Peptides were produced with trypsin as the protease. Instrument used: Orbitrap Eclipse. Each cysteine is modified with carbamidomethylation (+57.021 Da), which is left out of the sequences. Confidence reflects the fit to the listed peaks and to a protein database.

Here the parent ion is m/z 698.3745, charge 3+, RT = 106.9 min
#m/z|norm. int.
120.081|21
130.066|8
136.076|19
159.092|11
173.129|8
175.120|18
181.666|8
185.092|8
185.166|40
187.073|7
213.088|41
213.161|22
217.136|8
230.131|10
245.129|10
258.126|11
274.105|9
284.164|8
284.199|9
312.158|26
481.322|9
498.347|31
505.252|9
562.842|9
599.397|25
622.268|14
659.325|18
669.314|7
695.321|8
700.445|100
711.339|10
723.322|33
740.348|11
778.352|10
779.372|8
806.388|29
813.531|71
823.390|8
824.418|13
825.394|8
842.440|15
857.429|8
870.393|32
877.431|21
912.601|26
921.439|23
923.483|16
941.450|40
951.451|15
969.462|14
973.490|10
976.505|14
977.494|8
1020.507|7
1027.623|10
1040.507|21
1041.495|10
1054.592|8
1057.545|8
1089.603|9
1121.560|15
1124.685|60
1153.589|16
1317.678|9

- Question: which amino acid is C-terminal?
  Residue: arginine (R).

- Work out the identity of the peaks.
  175.120 y_1
498.347 y_4
599.397 y_5
700.445 y_6
813.531 y_7
912.601 y_8
1027.623 y_9
1124.685 y_10
562.842 y_10++
258.126 b_2
669.314 b_5
740.348 b_6
969.462 b_8
481.322 y_4-NH3
823.390 b_7-H2O
951.451 b_8-H2O
230.131 a_2
213.088 internal PD
312.158 internal PDV
120.081 imm F
136.076 imm Y
159.092 imm W

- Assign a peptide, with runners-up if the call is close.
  {"WAFTYATQPDVITTPLIR": 0.99}
Probable co-eluting peptide: LVAAGDVDTVIVAFTDM(+15.99)QGR (3+, m/z 698.69): b_2 213.161, b_3 284.199, y_5 622.268, y_6 723.322, b_9 842.440, y_7 870.393, b_11 1054.592, y_10 1153.589